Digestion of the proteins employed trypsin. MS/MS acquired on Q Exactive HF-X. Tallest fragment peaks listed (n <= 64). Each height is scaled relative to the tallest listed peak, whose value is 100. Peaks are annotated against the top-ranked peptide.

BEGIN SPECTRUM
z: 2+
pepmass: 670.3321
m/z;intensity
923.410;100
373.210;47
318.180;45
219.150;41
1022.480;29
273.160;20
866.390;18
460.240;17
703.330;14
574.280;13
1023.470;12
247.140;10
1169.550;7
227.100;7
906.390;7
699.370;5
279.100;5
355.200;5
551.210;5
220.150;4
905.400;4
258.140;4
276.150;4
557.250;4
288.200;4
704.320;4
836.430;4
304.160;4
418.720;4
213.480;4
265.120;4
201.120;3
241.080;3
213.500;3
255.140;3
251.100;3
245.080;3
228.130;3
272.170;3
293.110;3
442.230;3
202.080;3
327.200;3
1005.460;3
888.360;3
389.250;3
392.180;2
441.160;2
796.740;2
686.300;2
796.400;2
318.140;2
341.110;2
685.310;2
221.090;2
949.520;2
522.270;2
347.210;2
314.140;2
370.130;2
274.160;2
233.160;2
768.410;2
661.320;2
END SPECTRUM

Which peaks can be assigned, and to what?
276.15 → y2+
373.21 → y3+
460.24 → y4+
574.28 → y5+
703.33 → y6+
866.39 → y7+
923.41 → y8+
1022.48 → y9+
1169.55 → y10+
318.18 → b3+
258.14 → y2-H2O+
355.20 → y3-H2O+
442.23 → y4-H2O+
557.25 → y5-NH3+
685.31 → y6-H2O+
686.30 → y6-NH3+
905.40 → y8-H2O+
906.39 → y8-NH3+
1005.46 → y9-NH3+
661.32 → parent-H2O++
221.09 → GY internal

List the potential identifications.
* GLFVGYENSPEK 99%